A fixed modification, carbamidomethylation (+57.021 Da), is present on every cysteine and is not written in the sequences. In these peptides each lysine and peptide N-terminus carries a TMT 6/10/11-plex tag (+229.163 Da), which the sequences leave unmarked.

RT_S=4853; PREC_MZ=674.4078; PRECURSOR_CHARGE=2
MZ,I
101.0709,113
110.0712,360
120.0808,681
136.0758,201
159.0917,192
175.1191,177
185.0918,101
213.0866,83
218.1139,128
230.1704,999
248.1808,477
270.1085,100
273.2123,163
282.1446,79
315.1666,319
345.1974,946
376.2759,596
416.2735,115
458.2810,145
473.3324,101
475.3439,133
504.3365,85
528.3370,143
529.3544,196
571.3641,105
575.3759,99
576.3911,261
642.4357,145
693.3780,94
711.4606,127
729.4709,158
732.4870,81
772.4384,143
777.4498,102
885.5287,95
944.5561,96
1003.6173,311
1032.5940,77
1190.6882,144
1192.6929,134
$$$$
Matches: {"N(deam)LLAMAQK": "99%"}
PTMs: deamidation on N1
Chemical formula: C54[13C]8H108N12[15N]2O16S
Calculated monoisotopic mass: 1346.7998 Da
Mass error: +1.0 ppm
Intensity explained: 40%
Bond coverage: 6 of 7
Residues whose order the peaks leave open: A4-M5
Annotated peaks: cleaved tag (230.1704) | b1 (345.1974) | y1 (376.2759) | y7 (1003.6173) | b2 (458.2810) | imm Q (101.0709) | b3 (571.3641) | y5 (777.4498) | y3 (575.3759) | y2 (504.3365)

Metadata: The biological source of the sample is Canis lupus. Proteins were cut into peptides with trypsin. For these measurements the instrument was Q Exactive.